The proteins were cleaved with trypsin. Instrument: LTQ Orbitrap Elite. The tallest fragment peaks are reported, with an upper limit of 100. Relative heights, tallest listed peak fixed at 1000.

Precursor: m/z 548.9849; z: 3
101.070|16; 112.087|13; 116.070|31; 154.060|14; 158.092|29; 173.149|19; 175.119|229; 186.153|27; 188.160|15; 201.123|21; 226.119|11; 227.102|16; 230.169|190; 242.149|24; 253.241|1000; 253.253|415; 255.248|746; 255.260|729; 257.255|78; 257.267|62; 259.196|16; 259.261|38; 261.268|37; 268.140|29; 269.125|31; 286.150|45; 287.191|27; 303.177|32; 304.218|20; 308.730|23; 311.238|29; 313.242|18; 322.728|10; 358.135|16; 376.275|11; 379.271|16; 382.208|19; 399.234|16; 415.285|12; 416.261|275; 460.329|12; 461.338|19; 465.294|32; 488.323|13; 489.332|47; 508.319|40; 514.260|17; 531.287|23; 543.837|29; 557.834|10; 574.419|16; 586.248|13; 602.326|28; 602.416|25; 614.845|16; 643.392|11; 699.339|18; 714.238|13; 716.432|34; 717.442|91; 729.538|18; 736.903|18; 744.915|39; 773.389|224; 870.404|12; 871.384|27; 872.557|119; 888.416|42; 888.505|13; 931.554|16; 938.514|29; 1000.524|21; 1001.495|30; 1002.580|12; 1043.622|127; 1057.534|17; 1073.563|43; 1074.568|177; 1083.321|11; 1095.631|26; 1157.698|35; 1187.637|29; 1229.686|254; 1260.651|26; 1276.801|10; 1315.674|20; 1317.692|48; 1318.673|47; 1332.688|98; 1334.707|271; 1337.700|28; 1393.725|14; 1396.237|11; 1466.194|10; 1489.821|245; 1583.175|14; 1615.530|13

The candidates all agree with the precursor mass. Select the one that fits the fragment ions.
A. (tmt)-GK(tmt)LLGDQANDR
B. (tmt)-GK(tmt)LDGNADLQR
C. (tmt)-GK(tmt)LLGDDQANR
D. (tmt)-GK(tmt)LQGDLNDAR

B fits best.

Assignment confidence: 0.99
Ion assignments: y1 at 175.119, y2 at 303.177, y3 at 416.261, y4 at 531.287, y5 at 602.326, y7 at 773.389, y8 at 888.416, y9 at 1001.495, b1 at 287.191, b2 2+ at 322.728, b3 2+ at 379.271, b4 at 872.557, b5 2+ at 465.294, b6 at 1043.622, b7 2+ at 557.834, b8 at 1229.686, y1-NH3 at 158.092, y2-NH3 at 286.150, y3-NH3 at 399.234, y4-NH3 at 514.260, y6-NH3 at 699.339, y8-H2O at 870.404, y8-NH3 at 871.384, a1 at 259.196, a3 at 729.538, int(DGNA) at 358.135, int(K(tmt)LDG) at 643.392, immonium Q at 101.070, immonium R-NH3 at 112.087, whole tag at 230.169